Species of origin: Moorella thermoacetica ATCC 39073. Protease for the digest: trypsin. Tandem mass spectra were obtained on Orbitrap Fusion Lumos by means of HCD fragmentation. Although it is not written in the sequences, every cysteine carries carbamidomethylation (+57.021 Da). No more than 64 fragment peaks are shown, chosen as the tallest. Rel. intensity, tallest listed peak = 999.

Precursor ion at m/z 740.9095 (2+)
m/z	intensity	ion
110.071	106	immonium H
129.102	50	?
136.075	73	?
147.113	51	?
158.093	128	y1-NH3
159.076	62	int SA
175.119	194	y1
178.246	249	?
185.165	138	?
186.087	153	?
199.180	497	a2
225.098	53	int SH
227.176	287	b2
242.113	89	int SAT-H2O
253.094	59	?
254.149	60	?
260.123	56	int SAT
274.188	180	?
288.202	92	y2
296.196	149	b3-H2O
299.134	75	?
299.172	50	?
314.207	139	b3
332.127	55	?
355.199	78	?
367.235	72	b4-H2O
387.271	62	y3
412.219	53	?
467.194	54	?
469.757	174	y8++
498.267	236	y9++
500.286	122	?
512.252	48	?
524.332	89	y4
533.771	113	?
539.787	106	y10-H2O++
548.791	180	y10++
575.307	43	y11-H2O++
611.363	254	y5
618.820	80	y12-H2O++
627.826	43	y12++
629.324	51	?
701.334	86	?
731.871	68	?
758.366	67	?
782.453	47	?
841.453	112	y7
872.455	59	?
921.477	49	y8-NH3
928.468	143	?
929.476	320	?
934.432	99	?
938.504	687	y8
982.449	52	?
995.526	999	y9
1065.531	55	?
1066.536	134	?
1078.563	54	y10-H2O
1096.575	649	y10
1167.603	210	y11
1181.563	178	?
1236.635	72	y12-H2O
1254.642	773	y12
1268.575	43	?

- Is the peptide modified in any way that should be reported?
  No, none to report.

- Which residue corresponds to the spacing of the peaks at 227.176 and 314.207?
  The difference is 87.031, which corresponds to serine (S), residue mass 87.032.

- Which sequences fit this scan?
    LLSATGPTESHVLR	0.99

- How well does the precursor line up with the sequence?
  Theoretical m/z = 740.9095, thus error = -0.1 ppm.